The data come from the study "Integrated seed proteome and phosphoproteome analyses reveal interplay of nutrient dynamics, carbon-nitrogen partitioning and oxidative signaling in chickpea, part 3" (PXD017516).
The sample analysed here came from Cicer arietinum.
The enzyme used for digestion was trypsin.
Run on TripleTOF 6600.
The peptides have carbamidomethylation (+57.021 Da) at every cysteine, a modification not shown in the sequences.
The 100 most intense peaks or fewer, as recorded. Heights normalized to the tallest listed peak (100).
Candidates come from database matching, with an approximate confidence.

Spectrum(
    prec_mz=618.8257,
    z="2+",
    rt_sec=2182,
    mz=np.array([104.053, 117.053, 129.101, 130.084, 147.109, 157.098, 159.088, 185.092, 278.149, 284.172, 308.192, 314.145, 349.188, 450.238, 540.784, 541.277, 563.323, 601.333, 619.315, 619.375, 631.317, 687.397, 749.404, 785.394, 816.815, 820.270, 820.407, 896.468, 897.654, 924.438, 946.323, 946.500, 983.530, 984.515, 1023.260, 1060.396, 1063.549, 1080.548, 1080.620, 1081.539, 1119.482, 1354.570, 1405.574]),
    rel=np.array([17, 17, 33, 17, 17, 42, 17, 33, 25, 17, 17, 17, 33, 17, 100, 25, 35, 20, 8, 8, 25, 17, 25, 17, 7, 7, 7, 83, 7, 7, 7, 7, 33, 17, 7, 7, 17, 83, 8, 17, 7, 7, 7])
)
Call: GVPSFWLTAMK, very high, 99%
Elemental formula: C59H89N13O14S
Precursor error: -0.3 ppm
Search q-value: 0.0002
Species: Cicer arietinum
Measured neutral mass: 1235.637 Da
Residues whose order the peaks leave open: G1-V2, P3-S4, M10-K11
Ion assignments:
- 104.05: imm. M
- 129.10: a2
- 130.08: y1-NH3
- 157.10: b2
- 185.09: internal PS
- 278.15: y2
- 349.19: y3
- 450.24: y4
- 540.78: y9²⁺
- 563.32: y5
- 749.40: y6
- 896.47: y7
- 1063.55: y9-NH3
- 1080.55: y9